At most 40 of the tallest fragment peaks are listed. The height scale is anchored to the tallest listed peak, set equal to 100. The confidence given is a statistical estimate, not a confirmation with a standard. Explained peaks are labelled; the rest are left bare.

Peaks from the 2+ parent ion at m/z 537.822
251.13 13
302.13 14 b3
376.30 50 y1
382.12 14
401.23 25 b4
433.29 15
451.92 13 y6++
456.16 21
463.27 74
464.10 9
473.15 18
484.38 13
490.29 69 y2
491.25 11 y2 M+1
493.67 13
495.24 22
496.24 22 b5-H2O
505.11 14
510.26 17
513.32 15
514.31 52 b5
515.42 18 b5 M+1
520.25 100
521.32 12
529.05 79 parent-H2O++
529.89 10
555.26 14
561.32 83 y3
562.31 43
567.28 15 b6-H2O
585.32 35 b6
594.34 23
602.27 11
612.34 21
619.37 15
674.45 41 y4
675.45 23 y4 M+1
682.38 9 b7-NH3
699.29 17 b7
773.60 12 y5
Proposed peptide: TAEVLANK(tmt) (confidence 99%)
Modified residues: a TMT 6/10/11-plex tag on K8; Calculated mass: 1073.6284 Da; Share of listed intensity explained: 54%; Precursor neutral mass: 1073.629 Da; Order not shown by the fragments: T1-A2

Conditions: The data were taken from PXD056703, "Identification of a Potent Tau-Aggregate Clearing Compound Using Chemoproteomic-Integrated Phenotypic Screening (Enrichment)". The sample was obtained from Homo sapiens. The sample: strain: SH-SY5Y; material: cell lysate; extract: streptavidin enrichment of probe-labelled proteins. The proteins had been digested by trypsin. Fragment spectra were generated by CID and measured on Orbitrap Fusion Lumos. Fragments were measured at unit resolution, so match them within 0.5 m/z.